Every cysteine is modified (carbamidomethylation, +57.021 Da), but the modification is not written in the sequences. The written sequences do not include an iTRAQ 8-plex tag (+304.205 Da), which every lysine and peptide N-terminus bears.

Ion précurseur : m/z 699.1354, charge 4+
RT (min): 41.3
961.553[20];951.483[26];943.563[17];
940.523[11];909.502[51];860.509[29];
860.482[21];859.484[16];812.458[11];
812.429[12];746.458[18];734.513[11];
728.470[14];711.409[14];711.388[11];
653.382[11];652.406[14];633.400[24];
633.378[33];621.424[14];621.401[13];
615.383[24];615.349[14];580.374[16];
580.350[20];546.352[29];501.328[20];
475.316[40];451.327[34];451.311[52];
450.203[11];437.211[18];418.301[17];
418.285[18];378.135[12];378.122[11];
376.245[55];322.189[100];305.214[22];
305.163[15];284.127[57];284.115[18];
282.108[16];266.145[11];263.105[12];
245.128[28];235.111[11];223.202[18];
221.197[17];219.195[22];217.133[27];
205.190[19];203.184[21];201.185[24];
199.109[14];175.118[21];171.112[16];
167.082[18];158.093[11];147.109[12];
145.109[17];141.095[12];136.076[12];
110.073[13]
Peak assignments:
376.245: b1
451.311: y1
475.316: b2
546.352: b3
580.350: y2
615.383: b4-H2O
633.378: b4
711.409: y3
728.470: b5-H2O
746.458: b5
812.458: y4
860.509: b6
909.502: y5
943.563: b7-H2O
961.553: b7
Peptide call: AVASLNTPFIPADPSVPTMEK (99%)
Mass error: -4.2 ppm
Backbone bonds with an ion: 12 of 20
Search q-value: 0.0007
From protein: AB hydrolase-1 domain-containing protein (EPHX2, A0ABI7ZL20)
Protein positions: 353-373
Precursor neutral mass: 2792.512 Da
Residues the ladder does not order: P8-V16

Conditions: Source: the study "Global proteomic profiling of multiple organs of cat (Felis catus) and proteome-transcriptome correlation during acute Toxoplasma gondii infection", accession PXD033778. Organism of origin: Felis catus. The sample: time: 7 days post-infection. The digestion used trypsin. Instrument for these spectra: TripleTOF 5600.